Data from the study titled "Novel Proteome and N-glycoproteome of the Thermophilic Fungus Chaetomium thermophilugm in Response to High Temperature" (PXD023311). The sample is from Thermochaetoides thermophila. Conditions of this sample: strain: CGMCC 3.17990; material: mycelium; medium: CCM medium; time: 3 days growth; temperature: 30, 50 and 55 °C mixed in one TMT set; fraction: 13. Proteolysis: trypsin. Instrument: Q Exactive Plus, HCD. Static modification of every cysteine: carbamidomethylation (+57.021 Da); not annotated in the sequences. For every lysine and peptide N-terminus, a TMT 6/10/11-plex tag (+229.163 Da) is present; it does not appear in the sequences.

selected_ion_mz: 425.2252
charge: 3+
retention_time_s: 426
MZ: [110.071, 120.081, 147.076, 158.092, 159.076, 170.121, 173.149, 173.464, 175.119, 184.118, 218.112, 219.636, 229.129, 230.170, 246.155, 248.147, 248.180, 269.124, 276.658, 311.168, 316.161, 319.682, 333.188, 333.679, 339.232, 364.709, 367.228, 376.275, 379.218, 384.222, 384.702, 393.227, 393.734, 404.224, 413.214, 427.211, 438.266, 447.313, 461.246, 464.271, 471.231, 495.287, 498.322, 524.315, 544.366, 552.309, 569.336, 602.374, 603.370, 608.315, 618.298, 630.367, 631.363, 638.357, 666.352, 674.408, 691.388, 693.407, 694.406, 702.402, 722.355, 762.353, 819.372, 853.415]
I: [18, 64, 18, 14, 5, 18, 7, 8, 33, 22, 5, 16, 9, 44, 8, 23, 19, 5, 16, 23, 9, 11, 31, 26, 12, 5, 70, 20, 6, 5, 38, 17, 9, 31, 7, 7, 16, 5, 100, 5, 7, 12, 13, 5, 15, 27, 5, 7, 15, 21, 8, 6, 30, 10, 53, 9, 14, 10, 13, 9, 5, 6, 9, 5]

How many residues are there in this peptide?
Number of residues: 11.

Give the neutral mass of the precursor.
A neutral mass of 1272.654 Da follows from (m/z − 1.00728) × 3.

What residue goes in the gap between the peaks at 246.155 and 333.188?
Taking the difference yields 87.033, in agreement with serine (S), residue mass 87.032.

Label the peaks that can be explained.
imm(H) 110.071
imm(F) 120.081
y1-17 158.092
internal AS 159.076
y1 175.119
b1^2 184.118
b2^2 219.636
y2-17 229.129
whole tag 230.170
y2 246.155
b3^2 248.147
b4^2 276.658
y3-17 316.161
y3 333.188
b5^2 333.679
a1 339.232
b1 367.228
y4 404.224
b7-17^2 427.211
b2 438.266
y5 461.246
b3 495.287
a4 524.315
b4 552.309
y6 608.315
a5 638.357
b5 666.352
y7 722.355
y8-17 762.353
y9-17 819.372
b7-17 853.415

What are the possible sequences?
1) HAGGNFGASAR (confidence 99%)

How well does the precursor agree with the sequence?
Theoretical m/z 425.2248; mass error +0.9 ppm.

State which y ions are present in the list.
y1, y2, y3, y4, y5, y6 and y7.

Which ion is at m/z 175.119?
The peak at m/z 175.119 is the ion y1, which here means the last residue (R), charge 1+.

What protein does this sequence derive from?
LysM domain-containing protein (CTHT_0025200, G0S5W8, Chaetomium thermophilum), residues 274 to 284.